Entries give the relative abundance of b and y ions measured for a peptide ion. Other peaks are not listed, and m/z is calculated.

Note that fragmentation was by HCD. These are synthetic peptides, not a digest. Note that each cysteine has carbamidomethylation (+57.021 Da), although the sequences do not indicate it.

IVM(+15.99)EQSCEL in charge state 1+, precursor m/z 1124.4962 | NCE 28
213.160(16) = b2, 261.145(4) = y2
360.195(97) = b3, 421.175(22) = y3
489.238(69) = b4, 508.207(16) = y4
617.296(100) = b5, 636.266(44) = y5
704.328(75) = b6, 765.308(27) = y6
864.359(24) = b7, 912.344(47) = y7
993.402(56) = b8, 1011.412(6) = y8

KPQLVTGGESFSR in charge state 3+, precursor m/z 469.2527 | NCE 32
175.119(16) = y1, 205.113(2) = y3++
226.155(12) = b2, 234.152(2) = b4++
248.629(4) = y4++, 262.151(34) = y2
283.687(1) = b5++, 334.211(3) = b6++
354.214(12) = b3, 409.219(38) = y3
420.696(2) = y8++, 467.298(46) = b4
496.251(100) = y4, 566.366(43) = b5
625.294(19) = y5, 667.414(12) = b6
682.315(25) = y6, 724.435(9) = b7
739.337(47) = y7, 781.457(23) = b8
840.385(22) = y8, 910.499(8) = b9
939.453(1) = y9

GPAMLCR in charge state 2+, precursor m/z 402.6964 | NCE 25
155.081(37) = b2, 175.119(5) = y1
226.119(26) = b3, 290.141(1) = y4++
325.659(1) = y5++, 335.150(13) = y2
357.159(4) = b4, 374.186(34) = y6++
448.234(46) = y3, 470.243(1) = b5
579.274(62) = y4, 630.274(1) = b6
650.311(100) = y5, 747.364(1) = y6

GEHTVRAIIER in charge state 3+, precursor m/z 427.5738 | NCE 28
175.119(10) = y1, 187.071(9) = b2
324.130(11) = b3, 379.238(5) = y6++
417.246(9) = y3, 428.772(21) = y7++
432.738(4) = b8++, 479.296(86) = y8++
547.825(100) = y9++, 601.367(7) = y5

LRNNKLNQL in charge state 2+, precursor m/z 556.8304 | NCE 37
132.102(11) = y1, 260.160(9) = y2
270.192(15) = b2, 313.690(8) = b5++
370.232(29) = b6++, 374.203(8) = y3
384.235(10) = b3, 422.238(5) = y7++
427.254(28) = b7++, 491.283(11) = b8++
498.278(71) = b4, 500.288(26) = y8++
626.373(100) = b5, 739.457(57) = b6
853.500(50) = b7, 981.559(3) = b8
999.569(4) = y8